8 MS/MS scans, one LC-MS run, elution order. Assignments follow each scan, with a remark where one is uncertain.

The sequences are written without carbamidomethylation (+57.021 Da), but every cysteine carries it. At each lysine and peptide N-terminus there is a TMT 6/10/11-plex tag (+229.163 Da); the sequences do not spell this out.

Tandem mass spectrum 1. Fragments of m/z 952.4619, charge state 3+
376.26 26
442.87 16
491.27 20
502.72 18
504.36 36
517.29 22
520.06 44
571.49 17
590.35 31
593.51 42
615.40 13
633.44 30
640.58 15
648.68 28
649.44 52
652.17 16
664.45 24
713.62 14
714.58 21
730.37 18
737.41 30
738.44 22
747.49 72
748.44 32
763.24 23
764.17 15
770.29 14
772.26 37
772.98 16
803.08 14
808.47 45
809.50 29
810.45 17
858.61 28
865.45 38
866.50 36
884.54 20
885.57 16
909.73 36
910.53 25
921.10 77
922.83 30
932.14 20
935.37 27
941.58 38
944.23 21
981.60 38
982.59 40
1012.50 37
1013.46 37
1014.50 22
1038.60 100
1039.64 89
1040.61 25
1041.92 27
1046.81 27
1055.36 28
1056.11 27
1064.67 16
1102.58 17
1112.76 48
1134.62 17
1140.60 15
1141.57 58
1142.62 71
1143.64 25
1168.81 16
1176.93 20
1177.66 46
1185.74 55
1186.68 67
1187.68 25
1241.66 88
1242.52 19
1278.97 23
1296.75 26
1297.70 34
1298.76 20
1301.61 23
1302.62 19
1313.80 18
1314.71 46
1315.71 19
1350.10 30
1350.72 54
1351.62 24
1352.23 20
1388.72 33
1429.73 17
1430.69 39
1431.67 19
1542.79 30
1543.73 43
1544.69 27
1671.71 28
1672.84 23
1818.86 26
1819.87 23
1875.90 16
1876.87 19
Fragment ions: y1 at 376.26; y2 at 504.36; y3 at 633.44; y4 at 747.49; y5 at 884.54; y5^2 at 442.87; y6 at 981.60; y6^2 at 491.27; y7 at 1038.60; y7^2 at 520.06; y8 at 1185.74; y8^2 at 593.51; y9 at 1313.80; y13^2 at 922.83; b3 at 590.35; b4 at 737.41; b5 at 808.47; b6 at 865.45; b7 at 1012.50; b8 at 1141.57; b9 at 1301.61; b10 at 1429.73; b11 at 1542.79; b11^2 at 772.26; b13^2 at 909.73; b16^2 at 1055.36; y9-NH3 at 1296.75; y3-H2O or y13^3 at 615.40; y4 M+1 at 748.44; b5 M+1 at 809.50; b9 M+1 at 1302.62
Interpretation: ACEFAGFQ[+0.9840]CQIQFGPHNEQK, about even; alternatively ACEFAGFQCQ[+0.9840]IQFGPHNEQK, less likely; alternatively ACEFAGFQCQIQ[+0.9840]FGPHNEQK, less likely
Protein's organism: Homo sapiens

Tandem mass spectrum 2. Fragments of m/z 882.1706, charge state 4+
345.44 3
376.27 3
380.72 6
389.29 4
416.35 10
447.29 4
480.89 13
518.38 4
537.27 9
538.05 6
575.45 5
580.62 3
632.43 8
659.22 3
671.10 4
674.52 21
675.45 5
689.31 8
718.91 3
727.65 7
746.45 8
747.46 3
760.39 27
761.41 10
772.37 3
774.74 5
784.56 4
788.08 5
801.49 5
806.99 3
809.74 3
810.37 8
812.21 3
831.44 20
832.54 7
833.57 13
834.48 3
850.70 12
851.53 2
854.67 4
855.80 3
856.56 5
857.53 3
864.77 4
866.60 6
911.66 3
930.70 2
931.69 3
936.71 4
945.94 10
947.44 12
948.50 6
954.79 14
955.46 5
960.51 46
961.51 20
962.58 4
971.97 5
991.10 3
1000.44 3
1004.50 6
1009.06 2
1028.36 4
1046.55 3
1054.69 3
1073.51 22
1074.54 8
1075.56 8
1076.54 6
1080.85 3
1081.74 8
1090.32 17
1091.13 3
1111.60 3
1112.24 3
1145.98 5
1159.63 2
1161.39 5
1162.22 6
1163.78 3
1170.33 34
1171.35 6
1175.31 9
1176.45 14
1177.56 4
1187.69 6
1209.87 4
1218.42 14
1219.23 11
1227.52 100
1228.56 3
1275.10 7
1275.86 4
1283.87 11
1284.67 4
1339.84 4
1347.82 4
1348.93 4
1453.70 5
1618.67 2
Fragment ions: y3 at 389.29; y4 at 518.38; y6 at 746.45; y8 at 947.44; y10 at 1176.45; y12 at 1453.70; y16^2 at 954.79; y19^2 at 1090.32; y20^2 at 1170.33; y21^2 at 1227.52; y22^2 at 1283.87; b3 at 575.45; b5 at 689.31; b6 at 760.39; b7 at 831.44; b7^2 at 416.35; b8 at 960.51; b8^2 at 480.89; b9 at 1073.51; b9^2 at 537.27; b10 at 1187.69; b11^2 at 674.52; b14 at 1618.67; y7 or y14^2 at 833.57; y16-NH3^2 or y16-H2O^2 at 945.94; y6 M+1 at 747.46; b6 M+1 at 761.41; b7 M+1 at 832.54; y8 M+1 at 948.50; b8 M+1 at 961.51; b9 M+1 at 1074.54; y10 M+1 at 1177.56
Interpretation: DTEGGAAEINCN[+0.9840]GVIEVINYTQNSNNETLR, highly likely
Calculated mass: 3524.6528 Da; Matched intensity: 61%; Protein's organism: Homo sapiens

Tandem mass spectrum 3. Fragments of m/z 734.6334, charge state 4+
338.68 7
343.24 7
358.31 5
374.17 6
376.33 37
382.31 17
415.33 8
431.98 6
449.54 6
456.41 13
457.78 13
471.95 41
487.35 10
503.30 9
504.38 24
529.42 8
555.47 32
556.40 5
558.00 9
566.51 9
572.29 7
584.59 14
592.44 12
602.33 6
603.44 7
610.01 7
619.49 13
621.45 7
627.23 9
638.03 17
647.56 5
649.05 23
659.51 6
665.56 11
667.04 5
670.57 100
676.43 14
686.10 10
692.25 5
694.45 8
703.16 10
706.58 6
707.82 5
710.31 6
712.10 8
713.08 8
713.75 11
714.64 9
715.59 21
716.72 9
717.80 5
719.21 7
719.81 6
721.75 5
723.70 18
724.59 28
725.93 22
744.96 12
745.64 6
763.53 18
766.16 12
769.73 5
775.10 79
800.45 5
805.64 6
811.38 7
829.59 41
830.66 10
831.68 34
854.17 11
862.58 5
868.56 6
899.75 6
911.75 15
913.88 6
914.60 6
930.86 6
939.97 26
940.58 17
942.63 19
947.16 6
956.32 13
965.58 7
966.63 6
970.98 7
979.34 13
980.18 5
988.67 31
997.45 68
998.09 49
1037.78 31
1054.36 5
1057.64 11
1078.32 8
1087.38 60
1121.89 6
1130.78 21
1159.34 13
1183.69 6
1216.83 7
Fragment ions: y1 at 376.33; y2 at 504.38; y3 at 619.49; y4 at 676.43; y5 at 763.53; y5^2 at 382.31; y6 at 862.58; y11^2 at 724.59; y12^2 at 775.10; y13^2 at 831.68; y14^2 at 911.75; y15^2 at 939.97; y15^3 at 627.23; y16^2 at 997.45; y16^3 at 665.56; b1 at 343.24; b2 at 456.41; b3 at 555.47; b5 at 829.59; b6 at 942.63; b6^2 at 471.95; b7 at 1057.64; b11^2 at 744.96; b15^2 at 956.32; b16^2 at 1037.78; b17^2 at 1087.38; b18^2 at 1130.78; b19^2 at 1159.34; b20^2 at 1216.83; y2-NH3 at 487.35; y16-H2O^2 at 988.67; b17-H2O^2 at 1078.32; b4 or y11-H2O^2 at 715.59; b3 M+1 at 556.40; b5 M+1 at 830.66
Interpretation: LLVCNIDGCLTN[+0.9840]GHIYVSGDQK, highly likely
Calculated mass: 2934.4985 Da; Matched intensity: 55%; Protein's organism: Homo sapiens

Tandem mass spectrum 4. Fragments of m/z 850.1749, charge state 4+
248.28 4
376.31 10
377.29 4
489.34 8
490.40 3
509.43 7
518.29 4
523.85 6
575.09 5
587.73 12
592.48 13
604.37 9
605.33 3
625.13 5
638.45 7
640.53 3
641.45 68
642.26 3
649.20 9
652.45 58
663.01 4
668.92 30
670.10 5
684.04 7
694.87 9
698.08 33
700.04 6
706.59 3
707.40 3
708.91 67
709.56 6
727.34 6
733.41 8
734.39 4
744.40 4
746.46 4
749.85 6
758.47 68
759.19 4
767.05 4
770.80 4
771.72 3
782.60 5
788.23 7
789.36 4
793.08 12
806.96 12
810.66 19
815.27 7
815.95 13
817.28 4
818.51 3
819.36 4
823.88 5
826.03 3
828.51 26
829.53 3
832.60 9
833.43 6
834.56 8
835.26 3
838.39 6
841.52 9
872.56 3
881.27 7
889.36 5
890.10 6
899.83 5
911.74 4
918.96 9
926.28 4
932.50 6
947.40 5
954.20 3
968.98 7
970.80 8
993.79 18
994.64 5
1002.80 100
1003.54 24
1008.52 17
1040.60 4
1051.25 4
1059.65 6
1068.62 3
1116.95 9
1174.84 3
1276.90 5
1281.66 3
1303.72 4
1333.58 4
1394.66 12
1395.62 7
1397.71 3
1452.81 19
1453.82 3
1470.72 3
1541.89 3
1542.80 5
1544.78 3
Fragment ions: y1 at 376.31; y2 at 489.34; y3 at 604.37; y4 at 733.41; y13^2 at 810.66; y16^2 at 954.20; y17^2 at 1002.80; y17^3 at 668.92; y19^2 at 1116.95; b9 at 1281.66; b9^2 at 641.45; b10 at 1394.66; b10^2 at 698.08; b14^2 at 890.10; b24^2 at 1397.71; b26^3 at 1008.52; y5-H2O at 828.51; y17-H2O^2 at 993.79; b8-H3PO4 at 1068.62; b9-H3PO4^2 at 592.48; b10-H3PO4^2 or y10^2 at 649.20; y1 M+1 at 377.29; y2 M+1 at 490.40; y3 M+1 at 605.33; y4 M+1 at 734.39; b10 M+1 at 1395.62
Interpretation: HVMSDS[+79.9663]SLDLPTVSGQHPPAADIEDLK, about even; alternatively HVMSDSS[+79.9663]LDLPTVSGQHPPAADIEDLK, less likely; alternatively HVMS[+79.9663]DSSLDLPTVSGQHPPAADIEDLK, less likely
Protein's organism: Homo sapiens

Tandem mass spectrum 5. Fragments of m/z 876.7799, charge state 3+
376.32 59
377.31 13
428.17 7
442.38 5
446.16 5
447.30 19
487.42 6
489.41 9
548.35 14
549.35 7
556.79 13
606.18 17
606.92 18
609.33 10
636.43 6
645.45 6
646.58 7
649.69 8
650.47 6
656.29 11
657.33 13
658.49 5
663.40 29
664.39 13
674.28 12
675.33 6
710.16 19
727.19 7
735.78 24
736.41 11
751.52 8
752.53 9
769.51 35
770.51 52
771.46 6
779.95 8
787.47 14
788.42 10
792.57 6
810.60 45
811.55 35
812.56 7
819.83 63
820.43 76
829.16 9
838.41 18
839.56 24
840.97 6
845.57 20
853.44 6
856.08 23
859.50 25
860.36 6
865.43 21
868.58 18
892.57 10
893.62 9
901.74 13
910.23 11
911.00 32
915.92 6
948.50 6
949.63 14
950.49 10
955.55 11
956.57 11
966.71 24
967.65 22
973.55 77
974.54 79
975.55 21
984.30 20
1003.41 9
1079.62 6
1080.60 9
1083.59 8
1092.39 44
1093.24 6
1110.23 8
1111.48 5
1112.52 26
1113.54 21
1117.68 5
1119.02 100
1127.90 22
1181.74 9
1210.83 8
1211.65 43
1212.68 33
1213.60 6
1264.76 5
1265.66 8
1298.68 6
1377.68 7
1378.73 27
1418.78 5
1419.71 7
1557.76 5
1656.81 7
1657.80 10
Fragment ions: y1 at 376.32; y2 at 447.30; y3 at 548.35; y4 at 663.40; y5 at 810.60; y6 at 973.55; y6^2 at 487.42; b2 at 442.38; b6 at 892.57; b7 at 949.63; b8 at 1112.52; b9 at 1211.65; b10 at 1298.68; b15^2 at 910.23; y4-H2O at 645.45; y6-H2O at 955.55; y6-NH3 at 956.57; b16-H2O^2 at 974.54; y1 M+1 at 377.31; y3 M+1 at 549.35; y4 M+1 at 664.39; b8 M+1 at 1113.54; b9 M+1 at 1212.68
Interpretation: IVDN[+0.9840]GYGYVSNGSVYFDTAK, highly likely
Calculated mass: 2627.3161 Da; Matched intensity: 32%; Protein's organism: Homo sapiens

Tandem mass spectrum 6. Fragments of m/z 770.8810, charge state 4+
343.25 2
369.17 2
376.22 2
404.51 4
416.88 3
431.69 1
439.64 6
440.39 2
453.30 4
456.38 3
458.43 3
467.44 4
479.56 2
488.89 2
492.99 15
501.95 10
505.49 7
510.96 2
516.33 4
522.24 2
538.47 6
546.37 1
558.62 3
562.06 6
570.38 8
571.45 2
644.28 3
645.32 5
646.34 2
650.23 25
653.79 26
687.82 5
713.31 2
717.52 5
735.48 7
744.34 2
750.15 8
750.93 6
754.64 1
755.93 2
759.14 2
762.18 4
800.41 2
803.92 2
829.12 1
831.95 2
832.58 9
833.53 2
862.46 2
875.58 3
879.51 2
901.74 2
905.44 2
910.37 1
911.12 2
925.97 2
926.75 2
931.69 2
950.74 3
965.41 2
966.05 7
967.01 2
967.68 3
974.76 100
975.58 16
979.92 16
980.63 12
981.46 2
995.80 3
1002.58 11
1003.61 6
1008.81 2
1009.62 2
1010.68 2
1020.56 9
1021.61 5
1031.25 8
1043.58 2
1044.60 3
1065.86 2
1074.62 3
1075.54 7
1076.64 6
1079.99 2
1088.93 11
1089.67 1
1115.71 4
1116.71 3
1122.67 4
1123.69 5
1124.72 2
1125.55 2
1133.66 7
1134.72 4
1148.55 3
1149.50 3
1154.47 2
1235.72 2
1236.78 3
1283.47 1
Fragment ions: y3 at 369.17; y4 at 516.33; y5 at 645.32; y7 at 905.44; y10 at 1148.55; y17^2 at 974.76; y17^3 at 650.23; b2 at 456.38; b3 at 570.38; b4 at 717.52; b5 at 832.58; b7 at 1020.56; b8 at 1133.66; b18^2 at 1088.93; b7-H2O at 1002.58; y8-H2O^2 or b7-H2O^2 at 501.95; b3 M+1 at 571.45; y5 M+1 at 646.34; b5 M+1 at 833.53; b7 M+1 at 1021.61; b8 M+1 at 1134.72
Interpretation: IINFDTSLPTSHTYLGADMEEFHGR, almost certain
Calculated mass: 3079.4912 Da; Matched intensity: 42%; Protein's organism: Homo sapiens

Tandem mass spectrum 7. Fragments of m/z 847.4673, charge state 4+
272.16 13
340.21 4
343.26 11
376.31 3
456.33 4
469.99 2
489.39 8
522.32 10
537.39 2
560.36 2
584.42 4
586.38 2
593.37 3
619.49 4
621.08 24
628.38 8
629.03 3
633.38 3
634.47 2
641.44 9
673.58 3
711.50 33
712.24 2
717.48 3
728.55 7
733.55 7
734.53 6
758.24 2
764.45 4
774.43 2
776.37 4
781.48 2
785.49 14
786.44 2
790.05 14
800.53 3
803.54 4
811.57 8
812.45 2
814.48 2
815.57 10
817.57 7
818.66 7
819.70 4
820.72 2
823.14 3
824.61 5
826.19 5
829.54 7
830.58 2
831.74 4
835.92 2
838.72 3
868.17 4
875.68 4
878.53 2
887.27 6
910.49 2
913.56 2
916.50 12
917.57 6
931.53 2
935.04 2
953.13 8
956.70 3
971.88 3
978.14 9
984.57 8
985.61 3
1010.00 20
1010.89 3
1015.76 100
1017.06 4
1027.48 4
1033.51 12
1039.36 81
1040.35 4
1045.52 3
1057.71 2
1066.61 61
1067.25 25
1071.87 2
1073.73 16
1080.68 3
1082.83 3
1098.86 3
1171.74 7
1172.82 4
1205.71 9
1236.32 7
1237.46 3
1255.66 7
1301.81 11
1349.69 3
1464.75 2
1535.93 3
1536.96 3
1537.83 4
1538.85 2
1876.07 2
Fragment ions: y2 at 272.16; y3 at 343.26; y4 at 456.33; y5 at 584.42; y6 at 641.44; y7 at 728.55; y8 at 785.49; y9 at 916.50; y10 at 1045.52; y12 at 1255.66; b4 at 628.38; b7 at 956.70; b9^2 at 621.08; b12^2 at 790.05; b16^2 at 953.13; b17^2 at 1010.00; b20^2 at 1171.74; b21^2 at 1236.32; b22^2 at 1301.81; y14-H2O at 1464.75; a6 at 815.57; y7-NH3 or b18^3 at 711.50; b18^2 or b8-H2O at 1066.61; y8 M+1 at 786.44
Interpretation: PTLSNTIQRPQLGPTANLPLEMGSGQLAPR, almost certain
Calculated mass: 3385.8343 Da; Matched intensity: 37%; Protein's organism: Homo sapiens

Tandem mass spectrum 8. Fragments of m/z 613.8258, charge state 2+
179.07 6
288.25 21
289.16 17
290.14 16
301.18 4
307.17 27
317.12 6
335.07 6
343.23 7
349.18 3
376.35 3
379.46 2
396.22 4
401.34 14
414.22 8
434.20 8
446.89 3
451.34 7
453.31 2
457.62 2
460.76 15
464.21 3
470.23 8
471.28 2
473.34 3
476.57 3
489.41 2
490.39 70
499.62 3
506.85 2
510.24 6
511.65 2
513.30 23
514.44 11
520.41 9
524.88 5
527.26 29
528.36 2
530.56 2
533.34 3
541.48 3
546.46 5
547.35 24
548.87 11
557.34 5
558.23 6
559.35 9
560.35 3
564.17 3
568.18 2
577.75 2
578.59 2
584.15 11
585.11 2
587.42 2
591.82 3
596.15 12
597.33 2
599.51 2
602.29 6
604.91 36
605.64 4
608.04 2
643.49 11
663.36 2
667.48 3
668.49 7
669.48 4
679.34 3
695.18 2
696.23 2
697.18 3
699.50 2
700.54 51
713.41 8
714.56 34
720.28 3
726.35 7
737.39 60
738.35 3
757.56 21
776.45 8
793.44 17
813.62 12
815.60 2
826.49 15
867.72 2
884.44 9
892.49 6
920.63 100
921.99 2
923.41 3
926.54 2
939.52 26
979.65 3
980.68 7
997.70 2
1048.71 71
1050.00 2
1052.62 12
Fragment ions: y1 at 179.07; y2 at 307.17; y3 at 470.23; y4 at 527.26; y6 at 737.39; y7 at 884.44; b1 at 343.23; b2 at 490.39; b3 at 587.42; b4 at 700.54; b5 at 757.56; b6 at 920.63; b7 at 1048.71; y4-NH3 at 510.24; a3 at 559.35; precursor-H2O^2 at 604.91; y3 M+1 at 471.28; y4 M+1 at 528.36; y6 M+1 at 738.35
Interpretation: LFPIGYQC, almost certain
Calculated mass: 1225.6368 Da; Matched intensity: 50%

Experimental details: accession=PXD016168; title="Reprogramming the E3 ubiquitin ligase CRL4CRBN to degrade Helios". Sample: Homo sapiens. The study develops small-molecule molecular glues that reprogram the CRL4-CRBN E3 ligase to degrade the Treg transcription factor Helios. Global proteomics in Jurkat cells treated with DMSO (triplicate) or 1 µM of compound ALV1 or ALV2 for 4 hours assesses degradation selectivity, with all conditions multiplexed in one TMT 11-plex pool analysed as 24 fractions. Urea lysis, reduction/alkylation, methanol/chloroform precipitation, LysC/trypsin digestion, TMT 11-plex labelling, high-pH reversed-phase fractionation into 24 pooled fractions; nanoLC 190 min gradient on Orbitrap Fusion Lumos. The sample: run type: fraction series; strain: Jurkat; material: cells; health: T-cell acute lymphoblastic leukemia cell line; time: 4 hours; tmt channels: vehicle (DMSO) x3, ALV1 1 µM, ALV2 1 µM; fraction: 15. Enzyme: trypsin. Measured on Orbitrap Fusion Lumos (CID). Fragments were measured at unit resolution, so match them within 0.5 m/z.